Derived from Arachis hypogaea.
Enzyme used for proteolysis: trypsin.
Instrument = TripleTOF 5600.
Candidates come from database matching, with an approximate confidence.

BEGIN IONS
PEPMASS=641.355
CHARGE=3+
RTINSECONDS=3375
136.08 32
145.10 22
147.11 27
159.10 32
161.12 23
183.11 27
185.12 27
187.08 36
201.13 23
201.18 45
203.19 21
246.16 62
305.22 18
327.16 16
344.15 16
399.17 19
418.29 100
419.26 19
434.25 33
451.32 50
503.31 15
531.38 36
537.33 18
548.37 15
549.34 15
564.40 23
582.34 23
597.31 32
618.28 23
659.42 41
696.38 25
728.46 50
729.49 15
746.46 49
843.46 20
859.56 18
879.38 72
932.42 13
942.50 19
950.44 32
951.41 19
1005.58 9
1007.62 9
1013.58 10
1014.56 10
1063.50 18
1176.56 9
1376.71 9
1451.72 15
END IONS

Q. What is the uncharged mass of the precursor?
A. 1921.043 Da [(m/z − 1.00728) × 3].

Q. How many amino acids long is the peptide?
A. 15 residues in total.

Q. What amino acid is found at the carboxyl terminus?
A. Arginine (R)

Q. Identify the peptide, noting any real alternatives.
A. (itraq8)-IIQSLLAGGFEQDAR
ID confidence: 99%
Other candidates: none

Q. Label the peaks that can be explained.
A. 246.16 y2 | 344.15 y3-NH3 | 418.29 b1 | 531.38 b2 | 618.28 y5 | 659.42 b3 | 728.46 b4-H2O | 746.46 b4 | 859.56 b5 | 879.38 y8 | 932.42 y9-H2O | 950.44 y9 | 1063.50 y10